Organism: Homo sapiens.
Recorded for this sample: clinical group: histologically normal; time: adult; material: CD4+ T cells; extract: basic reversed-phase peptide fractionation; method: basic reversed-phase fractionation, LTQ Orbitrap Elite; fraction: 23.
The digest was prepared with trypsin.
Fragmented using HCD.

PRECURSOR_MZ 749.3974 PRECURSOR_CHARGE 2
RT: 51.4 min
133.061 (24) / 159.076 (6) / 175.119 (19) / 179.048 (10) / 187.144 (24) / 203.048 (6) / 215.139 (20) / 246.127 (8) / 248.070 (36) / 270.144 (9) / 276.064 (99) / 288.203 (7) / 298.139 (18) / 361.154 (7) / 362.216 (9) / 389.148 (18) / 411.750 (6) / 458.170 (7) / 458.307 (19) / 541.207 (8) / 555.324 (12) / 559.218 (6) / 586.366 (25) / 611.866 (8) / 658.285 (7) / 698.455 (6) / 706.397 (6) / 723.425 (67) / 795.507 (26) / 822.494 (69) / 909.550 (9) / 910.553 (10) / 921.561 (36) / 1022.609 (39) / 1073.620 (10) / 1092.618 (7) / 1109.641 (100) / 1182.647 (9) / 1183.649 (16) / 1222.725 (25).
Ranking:
  N[Deamidated]C[Carbamidomethyl]ISTVVHQGLIR, 0.99
Modifications: deamidation on N1 and carbamidomethylation on C2 | Formula: C63H108N20O20S | Monoisotopic mass: 1496.7769 Da | Error: +2.2 ppm | Cleavages seen: 10 of 12 | Protein: DNA-dependent protein kinase catalytic subunit (PRKDC, P78527) | Taxon: Homo sapiens
Annotated peaks:
mz,ion
175.12,y1
288.20,y2
458.31,y4
586.37,y5
723.43,y6
362.22,y6 2+
822.49,y7
411.75,y7 2+
921.56,y8
1022.61,y9
1109.64,y10
555.32,y10 2+
1222.73,y11
611.87,y11 2+
276.06,b2
389.15,b3
706.40,y6-NH3
1092.62,y10-NH3
458.17,b4-H2O
559.22,b5-H2O
658.29,b6-H2O
248.07,a2
361.15,a3